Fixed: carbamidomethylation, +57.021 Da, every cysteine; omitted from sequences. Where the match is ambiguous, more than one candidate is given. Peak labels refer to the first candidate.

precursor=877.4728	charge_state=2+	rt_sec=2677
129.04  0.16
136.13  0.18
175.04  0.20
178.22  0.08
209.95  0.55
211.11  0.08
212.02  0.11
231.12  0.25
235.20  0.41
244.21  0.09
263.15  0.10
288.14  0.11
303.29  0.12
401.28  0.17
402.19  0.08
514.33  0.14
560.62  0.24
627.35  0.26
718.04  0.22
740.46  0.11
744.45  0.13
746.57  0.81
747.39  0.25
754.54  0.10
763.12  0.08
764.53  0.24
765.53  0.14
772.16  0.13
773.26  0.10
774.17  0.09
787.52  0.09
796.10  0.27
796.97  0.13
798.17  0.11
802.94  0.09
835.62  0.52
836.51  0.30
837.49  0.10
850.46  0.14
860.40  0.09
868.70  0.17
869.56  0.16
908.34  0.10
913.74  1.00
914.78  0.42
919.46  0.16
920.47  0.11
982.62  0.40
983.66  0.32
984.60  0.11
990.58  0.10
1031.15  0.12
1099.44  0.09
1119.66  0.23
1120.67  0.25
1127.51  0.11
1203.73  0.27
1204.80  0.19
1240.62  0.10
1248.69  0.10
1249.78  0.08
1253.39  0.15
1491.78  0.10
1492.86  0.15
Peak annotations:
175.04  y1
235.20  a2
263.15  b2
288.14  y2
401.28  y3
514.33  y4
560.62  y9++
627.35  y5
718.04  y12++
746.57  y13++ or y6-H2O
764.53  y6
765.53  y6 isotope
796.10  y14++
835.62  y7
836.51  y7 isotope
868.70  precursor-H2O++
919.46  b8
920.47  b8 isotope
982.62  y8
983.66  y8 isotope
1099.44  a10
1119.66  y9
1127.51  b10
1240.62  b11
1248.69  y10
1249.78  y10 isotope
1491.78  y13
Peptide: YVGGQ(deam)EHFAHLLILR [0.90]
Modified residues: deamidation on Q5; Molecular formula: C82H124N22O21; Calculated mass: 1752.9311 Da; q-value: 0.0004; Order taken from the database: G4-Q5

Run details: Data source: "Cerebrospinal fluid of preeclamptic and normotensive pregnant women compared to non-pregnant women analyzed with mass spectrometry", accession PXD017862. The sample comes from Homo sapiens. Sample conditions: material: cerebrospinal fluid. Digestion: trypsin. Fragmentation by HCD; spectra measured on Orbitrap Fusion Lumos. Expect fragment mass errors of up to 0.5 m/z.